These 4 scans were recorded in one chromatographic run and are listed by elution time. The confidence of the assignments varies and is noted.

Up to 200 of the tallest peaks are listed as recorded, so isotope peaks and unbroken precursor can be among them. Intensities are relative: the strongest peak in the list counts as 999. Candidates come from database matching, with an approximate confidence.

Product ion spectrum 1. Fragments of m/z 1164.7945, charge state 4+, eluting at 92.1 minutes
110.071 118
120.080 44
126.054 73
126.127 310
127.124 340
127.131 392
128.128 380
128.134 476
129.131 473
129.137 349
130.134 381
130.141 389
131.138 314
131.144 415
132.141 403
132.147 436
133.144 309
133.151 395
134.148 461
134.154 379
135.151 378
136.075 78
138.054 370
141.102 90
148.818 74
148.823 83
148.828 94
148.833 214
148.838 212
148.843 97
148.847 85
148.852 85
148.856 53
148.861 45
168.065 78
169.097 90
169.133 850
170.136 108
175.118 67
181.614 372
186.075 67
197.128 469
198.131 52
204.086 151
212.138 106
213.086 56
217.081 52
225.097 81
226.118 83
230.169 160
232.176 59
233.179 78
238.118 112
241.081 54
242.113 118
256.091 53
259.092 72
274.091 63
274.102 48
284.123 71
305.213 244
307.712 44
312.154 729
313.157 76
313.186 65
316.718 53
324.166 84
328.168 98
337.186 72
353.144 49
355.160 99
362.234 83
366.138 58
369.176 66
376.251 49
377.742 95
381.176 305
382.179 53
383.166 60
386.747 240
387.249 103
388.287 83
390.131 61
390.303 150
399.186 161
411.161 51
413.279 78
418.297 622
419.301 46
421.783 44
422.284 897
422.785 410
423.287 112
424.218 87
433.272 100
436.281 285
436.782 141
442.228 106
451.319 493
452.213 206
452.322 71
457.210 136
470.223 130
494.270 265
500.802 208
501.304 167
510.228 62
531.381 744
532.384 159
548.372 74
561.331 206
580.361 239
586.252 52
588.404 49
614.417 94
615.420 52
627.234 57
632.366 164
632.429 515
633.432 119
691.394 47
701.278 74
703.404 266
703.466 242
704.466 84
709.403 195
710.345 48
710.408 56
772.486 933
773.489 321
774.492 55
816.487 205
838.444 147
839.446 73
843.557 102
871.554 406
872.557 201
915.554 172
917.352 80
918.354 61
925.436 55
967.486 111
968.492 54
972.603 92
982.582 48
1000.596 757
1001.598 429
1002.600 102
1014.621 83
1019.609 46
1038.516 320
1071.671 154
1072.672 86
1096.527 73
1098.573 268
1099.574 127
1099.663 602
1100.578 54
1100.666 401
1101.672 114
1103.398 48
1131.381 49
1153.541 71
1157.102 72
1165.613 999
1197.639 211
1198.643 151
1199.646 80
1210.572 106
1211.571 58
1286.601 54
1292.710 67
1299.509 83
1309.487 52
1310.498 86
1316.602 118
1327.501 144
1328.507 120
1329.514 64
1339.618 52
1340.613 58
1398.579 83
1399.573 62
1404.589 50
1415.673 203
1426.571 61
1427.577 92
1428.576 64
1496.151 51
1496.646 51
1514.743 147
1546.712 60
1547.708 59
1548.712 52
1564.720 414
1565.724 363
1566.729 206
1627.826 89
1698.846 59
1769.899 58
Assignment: (tmtpro)-LLTAS(ph)VEVPVDSAPVMEEDTN(deam)GESHVPQENEEEEEK(tmtpro)
Probability: 90%
Next best: none close
Modified residues: a TMTpro tag on the N-terminus, phosphorylation on S5, deamidation on N21 and a TMTpro tag on K36
Calculated monoisotopic mass: 4655.1494 Da
Bonds covered: 15 of 35
Taxon: Homo sapiens
Annotation: y1 = 451.319 | y2 = 580.361 | y3 = 709.403 | y4 = 838.444 | y5 = 967.486 | y6 = 1096.527 | y7 = 1210.572 | y8 = 1339.618 | y10 = 1564.720 | b1 = 418.297 | b2 = 531.381 | b3 = 632.429 | b4 = 703.466 | b7 = 1098.573 | b8 = 1197.639 | b26++ = 1546.712 | y3-H2O = 691.394 | b3-H2O = 614.417 | b5-H3PO4 = 772.486 | b6-H3PO4 = 871.554 | b7-H3PO4 = 1000.596 | b8-H3PO4 = 1099.663 | a1 = 390.303 | int. DSA-H2O = 256.091 | int. DSA = 274.102 | int. PVD = 312.154 | int. SHV = 324.166 | int. PVM = 328.168 | int. PQE = 355.160 | int. MEE = 390.131 | int. PVDS = 399.186 | int. GESH = 411.161 | int. PVME = 457.210 | int. PVDSA = 470.223 | int. PVMEE = 586.252 | int. PVMEED = 701.278 | H immonium = 110.071 | intact tag = 305.213 | tag reporter = 126.127 | tag reporter = 127.124 | tag reporter = 127.131 | tag reporter = 128.128 | tag reporter = 128.134 | tag reporter = 129.131 | tag reporter = 129.137 | tag reporter = 130.134 | tag reporter = 130.141 | tag reporter = 131.138 | tag reporter = 131.144 | tag reporter = 132.141 | tag reporter = 132.147 | tag reporter = 133.144 | tag reporter = 133.151 | tag reporter = 134.148 | tag reporter = 134.154 | tag reporter = 135.151 | int. PVD isotope = 313.157 | b1 isotope = 419.301 | y1 isotope = 452.322 | b2 isotope = 532.384 | b3-H2O isotope = 615.420 | b3 isotope = 633.432 | b4 isotope = 704.466 | y3 isotope = 710.408 | b5-H3PO4 isotope = 773.489 | b5-H3PO4 2nd isotope = 774.492 | y4 isotope = 839.446 | b6-H3PO4 isotope = 872.557 | y5 isotope = 968.492 | b7-H3PO4 isotope = 1001.598 | b7-H3PO4 2nd isotope = 1002.600 | b7 isotope = 1099.574 | b7 2nd isotope = 1100.578 | b8-H3PO4 isotope = 1100.666 | b8-H3PO4 2nd isotope = 1101.672 | b8 isotope = 1198.643 | b8 2nd isotope = 1199.646 | y7 isotope = 1211.571 | y8 isotope = 1340.613 | y10 isotope = 1565.724 | y10 2nd isotope = 1566.729

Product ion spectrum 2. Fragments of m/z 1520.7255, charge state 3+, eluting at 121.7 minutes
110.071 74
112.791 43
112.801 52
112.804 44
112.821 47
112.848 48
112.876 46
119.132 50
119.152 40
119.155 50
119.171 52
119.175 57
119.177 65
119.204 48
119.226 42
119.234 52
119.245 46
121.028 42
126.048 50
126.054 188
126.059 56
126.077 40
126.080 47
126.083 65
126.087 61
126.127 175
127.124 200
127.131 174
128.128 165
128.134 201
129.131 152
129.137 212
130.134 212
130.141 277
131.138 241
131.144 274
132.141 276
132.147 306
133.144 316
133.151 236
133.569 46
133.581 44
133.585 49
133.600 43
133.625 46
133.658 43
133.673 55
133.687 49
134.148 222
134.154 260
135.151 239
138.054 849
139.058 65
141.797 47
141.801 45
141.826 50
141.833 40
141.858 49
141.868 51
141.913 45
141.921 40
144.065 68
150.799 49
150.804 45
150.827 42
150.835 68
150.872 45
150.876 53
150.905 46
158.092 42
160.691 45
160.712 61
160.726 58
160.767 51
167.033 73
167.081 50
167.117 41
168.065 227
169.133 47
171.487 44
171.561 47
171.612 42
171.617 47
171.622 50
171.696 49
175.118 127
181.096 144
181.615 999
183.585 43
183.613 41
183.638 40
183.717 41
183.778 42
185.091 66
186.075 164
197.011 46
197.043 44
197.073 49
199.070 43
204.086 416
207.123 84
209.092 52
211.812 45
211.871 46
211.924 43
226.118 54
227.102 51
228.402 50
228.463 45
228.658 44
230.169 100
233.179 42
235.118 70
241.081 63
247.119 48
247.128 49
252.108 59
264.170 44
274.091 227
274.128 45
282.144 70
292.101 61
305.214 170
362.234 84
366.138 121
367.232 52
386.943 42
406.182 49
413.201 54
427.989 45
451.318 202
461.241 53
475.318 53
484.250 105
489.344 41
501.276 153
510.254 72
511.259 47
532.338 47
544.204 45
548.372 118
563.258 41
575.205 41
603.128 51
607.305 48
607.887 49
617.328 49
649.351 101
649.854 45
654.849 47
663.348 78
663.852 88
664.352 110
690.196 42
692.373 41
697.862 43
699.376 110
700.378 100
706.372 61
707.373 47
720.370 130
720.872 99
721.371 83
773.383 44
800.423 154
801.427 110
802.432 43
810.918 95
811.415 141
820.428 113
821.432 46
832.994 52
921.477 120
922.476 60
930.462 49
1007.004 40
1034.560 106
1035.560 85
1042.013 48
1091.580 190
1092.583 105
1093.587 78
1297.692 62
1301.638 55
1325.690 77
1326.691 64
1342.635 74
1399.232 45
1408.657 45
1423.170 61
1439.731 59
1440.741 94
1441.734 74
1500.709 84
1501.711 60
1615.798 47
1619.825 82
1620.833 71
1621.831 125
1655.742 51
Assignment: (tmtpro)-GLGC(cam)QTLGPHNPT(ph)PPPSLDM(ox)FAEELAEEELETPTPTQR
Probability: 65%
Next best: (tmtpro)-GLGC(cam)QTLGPHNPTPPPS(ph)LDM(ox)FAEELAEEELETPTPTQR (confidence 20%)
Taxon: Homo sapiens
Annotation under the best match: y1 = 175.118 | y4 = 501.276 | y6 = 699.376 | y7 = 800.423 | y13 = 1500.709 | b1 = 362.234 | b2 = 475.318 | b3 = 532.338 | b4 = 692.373 | b5 = 820.428 | b6 = 921.477 | b7 = 1034.560 | b8 = 1091.580 | b10 = 1325.690 | b10++ = 663.348 | b11 = 1439.731 | b11++ = 720.370 | y1-NH3 = 158.092 | y4-NH3 = 484.250 | b13-H3PO4 = 1619.825 | a10 = 1297.692 | int. PPS = 282.144 | int. GPHN = 406.182 | int. PSLD = 413.201 | int. PPSLD = 510.254 | int. PPPSLD = 607.305 | H immonium = 110.071 | intact tag = 305.214 | tag reporter = 126.127 | tag reporter = 127.124 | tag reporter = 127.131 | tag reporter = 128.128 | tag reporter = 128.134 | tag reporter = 129.131 | tag reporter = 129.137 | tag reporter = 130.134 | tag reporter = 130.141 | tag reporter = 131.138 | tag reporter = 131.144 | tag reporter = 132.141 | tag reporter = 132.147 | tag reporter = 133.144 | tag reporter = 133.151 | tag reporter = 134.148 | tag reporter = 134.154 | tag reporter = 135.151 | int. PPSLD isotope = 511.259 | b10++ isotope = 663.852 | b10++ 2nd isotope = 664.352 | y6 isotope = 700.378 | b11++ isotope = 720.872 | b11++ 2nd isotope = 721.371 | y7 isotope = 801.427 | y7 2nd isotope = 802.432 | b5 isotope = 821.432 | b6 isotope = 922.476 | b7 isotope = 1035.560 | b8 isotope = 1092.583 | b8 2nd isotope = 1093.587 | b10 isotope = 1326.691 | b11 isotope = 1440.741 | b11 2nd isotope = 1441.734 | y13 isotope = 1501.711 | b13-H3PO4 isotope = 1620.833 | b13-H3PO4 2nd isotope = 1621.831

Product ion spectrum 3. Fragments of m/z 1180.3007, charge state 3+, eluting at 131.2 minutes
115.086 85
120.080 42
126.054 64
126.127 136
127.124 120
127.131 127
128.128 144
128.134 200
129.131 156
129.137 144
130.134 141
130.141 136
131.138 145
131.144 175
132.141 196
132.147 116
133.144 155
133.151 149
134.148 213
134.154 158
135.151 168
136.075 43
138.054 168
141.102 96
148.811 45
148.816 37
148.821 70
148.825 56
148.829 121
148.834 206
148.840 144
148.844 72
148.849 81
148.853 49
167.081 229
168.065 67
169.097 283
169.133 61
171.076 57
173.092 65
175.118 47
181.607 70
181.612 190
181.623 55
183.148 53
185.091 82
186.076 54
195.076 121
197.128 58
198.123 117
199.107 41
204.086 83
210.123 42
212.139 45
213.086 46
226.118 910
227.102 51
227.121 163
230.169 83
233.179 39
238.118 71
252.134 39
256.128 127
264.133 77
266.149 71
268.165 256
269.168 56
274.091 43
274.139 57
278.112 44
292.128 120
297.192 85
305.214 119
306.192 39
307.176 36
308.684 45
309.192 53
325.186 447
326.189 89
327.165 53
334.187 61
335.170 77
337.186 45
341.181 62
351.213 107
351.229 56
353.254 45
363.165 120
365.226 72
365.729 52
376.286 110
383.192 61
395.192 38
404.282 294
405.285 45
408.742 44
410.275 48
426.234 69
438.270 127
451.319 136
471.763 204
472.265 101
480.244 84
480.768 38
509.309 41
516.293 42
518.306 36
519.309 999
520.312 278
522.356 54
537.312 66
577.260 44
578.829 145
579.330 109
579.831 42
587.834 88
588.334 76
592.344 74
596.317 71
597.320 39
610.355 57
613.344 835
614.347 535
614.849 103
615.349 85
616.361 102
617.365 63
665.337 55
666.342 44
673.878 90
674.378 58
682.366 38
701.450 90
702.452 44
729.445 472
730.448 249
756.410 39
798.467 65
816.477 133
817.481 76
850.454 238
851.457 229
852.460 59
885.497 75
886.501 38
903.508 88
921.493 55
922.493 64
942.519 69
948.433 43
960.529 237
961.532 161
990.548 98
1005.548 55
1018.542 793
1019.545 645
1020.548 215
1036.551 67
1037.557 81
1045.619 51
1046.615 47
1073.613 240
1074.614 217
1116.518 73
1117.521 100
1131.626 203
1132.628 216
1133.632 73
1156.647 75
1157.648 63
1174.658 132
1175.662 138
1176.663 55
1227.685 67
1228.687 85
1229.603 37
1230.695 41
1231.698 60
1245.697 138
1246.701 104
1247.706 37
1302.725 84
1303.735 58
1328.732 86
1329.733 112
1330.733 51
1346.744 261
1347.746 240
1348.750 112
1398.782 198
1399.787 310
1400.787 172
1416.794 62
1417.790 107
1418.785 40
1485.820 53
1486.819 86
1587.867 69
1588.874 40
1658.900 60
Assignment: (tmtpro)-VDPISSGLTATPQVLATSPAVLPAPAS(ph)PPRPF
Probability: 99%
Next best: none close
Modified residues: a TMTpro tag on the N-terminus and phosphorylation on S27
Calculated monoisotopic mass: 3537.8809 Da
Bonds covered: 17 of 31
Taxon: Homo sapiens
Annotation: y3++ = 210.123 | y4 = 516.293 | y5 = 613.344 | y5++ = 307.176 | y8 = 948.433 | y10 = 1116.518 | y11 = 1229.603 | b1 = 404.282 | b2 = 519.309 | b3 = 616.361 | b4 = 729.445 | b5 = 816.477 | b6 = 903.508 | b7 = 960.529 | b8 = 1073.613 | b9 = 1174.658 | b10 = 1245.697 | b11 = 1346.744 | y5-NH3 = 596.317 | y6-H3PO4 = 682.366 | y8-H3PO4 = 850.454 | y9-H3PO4 = 921.493 | y10-H3PO4 = 1018.542 | y11-H3PO4 = 1131.626 | y12-H3PO4 = 1230.695 | y14-H3PO4 = 1398.782 | y15-H3PO4 = 1485.820 | b5-H2O = 798.467 | b6-H2O = 885.497 | b7-H2O = 942.519 | b9-H2O = 1156.647 | b10-H2O = 1227.685 | b11-H2O = 1328.732 | a1 = 376.286 | a4 = 701.450 | a8 = 1045.619 | int. PA-CO = 141.102 | int. SP-H2O = 167.081 | int. PA = 169.097 | int. TA = 173.092 | int. SP = 185.091 | int. PQ-CO = 198.123 | int. TP = 199.107 | int. DP = 213.086 | int. PQ = 226.118 | int. SPA-H2O = 238.118 | int. SPA = 256.128 | int. PAP = 266.149 | int. PAV = 268.165 | int. TAT = 274.139 | int. PQV = 325.186 | int. TPQ = 327.165 | int. PAPA = 337.186 | int. PPR = 351.213 | int. TPQV = 426.234 | int. PQVL = 438.270 | int. PQVLA = 509.309 | int. PQVLAT = 610.355 | F immonium = 120.080 | intact tag = 305.214 | tag reporter = 126.127 | tag reporter = 127.124 | tag reporter = 127.131 | tag reporter = 128.128 | tag reporter = 128.134 | tag reporter = 129.131 | tag reporter = 129.137 | tag reporter = 130.134 | tag reporter = 130.141 | tag reporter = 131.138 | tag reporter = 131.144 | tag reporter = 132.141 | tag reporter = 132.147 | tag reporter = 133.144 | tag reporter = 133.151 | tag reporter = 134.148 | tag reporter = 134.154 | tag reporter = 135.151 | int. PQ isotope = 227.121 | int. PAV isotope = 269.168 | int. PQV isotope = 326.189 | b1 isotope = 405.285 | b2 isotope = 520.312 | y5-NH3 isotope = 597.320 | y5 isotope = 614.347 | y5 2nd isotope = 615.349 | b3 isotope = 617.365 | a4 isotope = 702.452 | b4 isotope = 730.448 | b5 isotope = 817.481 | y8-H3PO4 isotope = 851.457 | y8-H3PO4 2nd isotope = 852.460 | b6-H2O isotope = 886.501 | y9-H3PO4 isotope = 922.493 | b7 isotope = 961.532 | y10-H3PO4 isotope = 1019.545 | y10-H3PO4 2nd isotope = 1020.548 | a8 isotope = 1046.615 | b8 isotope = 1074.614 | y10 isotope = 1117.521 | y11-H3PO4 isotope = 1132.628 | y11-H3PO4 2nd isotope = 1133.632 | b9-H2O isotope = 1157.648 | b9 isotope = 1175.662 | b9 2nd isotope = 1176.663 | b10-H2O isotope = 1228.687 | y12-H3PO4 isotope = 1231.698 | b10 isotope = 1246.701 | b10 2nd isotope = 1247.706 | b11-H2O isotope = 1329.733 | b11-H2O 2nd isotope = 1330.733 | b11 isotope = 1347.746 | b11 2nd isotope = 1348.750 | y14-H3PO4 isotope = 1399.787 | y14-H3PO4 2nd isotope = 1400.787 | y15-H3PO4 isotope = 1486.819

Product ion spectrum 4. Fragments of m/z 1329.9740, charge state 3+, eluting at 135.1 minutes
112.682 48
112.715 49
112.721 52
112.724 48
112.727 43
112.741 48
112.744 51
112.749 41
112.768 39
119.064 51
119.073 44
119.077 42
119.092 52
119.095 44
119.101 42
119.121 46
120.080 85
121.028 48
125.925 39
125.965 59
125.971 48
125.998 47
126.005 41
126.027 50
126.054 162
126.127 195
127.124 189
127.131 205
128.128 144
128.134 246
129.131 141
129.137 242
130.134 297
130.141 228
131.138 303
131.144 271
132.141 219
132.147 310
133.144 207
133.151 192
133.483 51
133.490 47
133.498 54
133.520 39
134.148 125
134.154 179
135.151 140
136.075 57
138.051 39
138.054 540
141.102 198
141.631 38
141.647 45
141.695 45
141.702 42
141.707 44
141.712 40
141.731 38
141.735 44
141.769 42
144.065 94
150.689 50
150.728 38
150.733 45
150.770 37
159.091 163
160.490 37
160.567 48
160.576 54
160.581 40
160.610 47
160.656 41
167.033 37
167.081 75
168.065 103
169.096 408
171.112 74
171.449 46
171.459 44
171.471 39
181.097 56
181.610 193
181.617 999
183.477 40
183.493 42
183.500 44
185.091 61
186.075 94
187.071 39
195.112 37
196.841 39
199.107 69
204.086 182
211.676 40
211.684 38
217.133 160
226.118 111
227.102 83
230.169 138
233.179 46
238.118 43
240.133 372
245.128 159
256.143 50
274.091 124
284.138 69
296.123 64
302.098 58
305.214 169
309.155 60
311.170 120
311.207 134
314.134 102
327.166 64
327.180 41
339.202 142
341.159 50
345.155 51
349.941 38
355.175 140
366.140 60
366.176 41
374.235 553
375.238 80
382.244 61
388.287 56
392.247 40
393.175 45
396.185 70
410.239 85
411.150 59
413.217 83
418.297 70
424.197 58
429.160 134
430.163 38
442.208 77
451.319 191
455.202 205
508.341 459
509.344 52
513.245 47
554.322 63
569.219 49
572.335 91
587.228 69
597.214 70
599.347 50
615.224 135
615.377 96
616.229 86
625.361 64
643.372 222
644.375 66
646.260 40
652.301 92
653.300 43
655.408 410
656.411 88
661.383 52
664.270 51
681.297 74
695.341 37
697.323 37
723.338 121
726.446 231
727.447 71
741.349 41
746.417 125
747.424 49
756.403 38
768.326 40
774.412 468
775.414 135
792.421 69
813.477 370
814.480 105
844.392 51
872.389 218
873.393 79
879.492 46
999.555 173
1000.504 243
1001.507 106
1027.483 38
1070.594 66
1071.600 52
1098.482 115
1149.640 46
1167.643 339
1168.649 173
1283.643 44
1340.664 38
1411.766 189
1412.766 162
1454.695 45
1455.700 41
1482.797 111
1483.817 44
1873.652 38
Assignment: (tmtpro)-S(ph)PTAMPEPWGNPTDDGEPAAVAPFPAWSAFGK(tmtpro) at M+1
Probability: 90%
Next best: none close
Modified residues: a TMTpro tag on the N-terminus, phosphorylation on S1 and a TMTpro tag on K32
Calculated monoisotopic mass: 3985.8883 Da
Bonds covered: 13 of 31
Taxon: Homo sapiens
Annotation: y1 = 451.319 | y2 = 508.341 | y3 = 655.408 | y4 = 726.446 | y5 = 813.477 | y6 = 999.555 | y7 = 1070.594 | y8 = 1167.643 | y10 = 1411.766 | y11 = 1482.797 | b4 = 741.349 | b5 = 872.389 | b7 = 1098.482 | y8-H2O = 1149.640 | b3-H3PO4 = 572.335 | b3-H2O = 652.301 | b4-H3PO4 = 643.372 | b4-H2O = 723.338 | b5-H3PO4 = 774.412 | b7-H3PO4 = 1000.504 | b9-H3PO4 = 1283.643 | b10-H3PO4 = 1340.664 | b11-H3PO4 = 1454.695 | a5 = 844.392 | int. PAA = 240.133 | int. PTD-H2O = 296.123 | int. DGE = 302.098 | int. PTD = 314.134 | int. PAAV = 339.202 | int. PWG = 341.159 | int. AWS = 345.155 | int. PAW = 355.175 | int. PAAVA = 410.239 | int. APFP = 413.217 | int. PTDD = 429.160 | int. PAWS = 442.208 | int. PWGN = 455.202 | int. PAWSA = 513.245 | int. PTDDGE = 615.224 | int. PWGNPT = 653.300 | int. PEPWGN = 681.297 | F immonium = 120.080 | W immonium = 159.091 | intact tag = 305.214 | tag reporter = 126.127 | tag reporter = 127.124 | tag reporter = 127.131 | tag reporter = 128.128 | tag reporter = 128.134 | tag reporter = 129.131 | tag reporter = 129.137 | tag reporter = 130.134 | tag reporter = 130.141 | tag reporter = 131.138 | tag reporter = 131.144 | tag reporter = 132.141 | tag reporter = 132.147 | tag reporter = 133.144 | tag reporter = 133.151 | tag reporter = 134.148 | tag reporter = 134.154 | tag reporter = 135.151 | int. PTDD isotope = 430.163 | y2 isotope = 509.344 | int. PTDDGE isotope = 616.229 | b4-H3PO4 isotope = 644.375 | y3 isotope = 656.411 | y4 isotope = 727.447 | b5-H3PO4 isotope = 775.414 | y5 isotope = 814.480 | b5 isotope = 873.393 | b7-H3PO4 isotope = 1001.507 | y7 isotope = 1071.600 | y8 isotope = 1168.649 | y10 isotope = 1412.766 | b11-H3PO4 isotope = 1455.700

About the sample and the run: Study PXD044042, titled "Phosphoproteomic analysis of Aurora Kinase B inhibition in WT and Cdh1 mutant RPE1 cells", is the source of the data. Species sampled: Homo sapiens. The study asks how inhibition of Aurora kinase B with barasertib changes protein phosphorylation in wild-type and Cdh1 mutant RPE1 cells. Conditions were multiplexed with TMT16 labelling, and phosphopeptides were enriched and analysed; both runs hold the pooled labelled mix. Urea lysis, reduction/alkylation, LysC/trypsin digestion, TMT16 labelling, pooling, Fe-NTA phosphopeptide enrichment, StageTip desalting; hrMS2 on Orbitrap Eclipse (flow-through fractionated by basic reverse phase for RTS-SPS-MS3). Experimental condition: strain: RPE1; material: cells; tmt mix: wild type and Cdh1 mutant, barasertib and untreated. enzyme=trypsin. Spectra from Orbitrap Eclipse, fragmentation method HCD.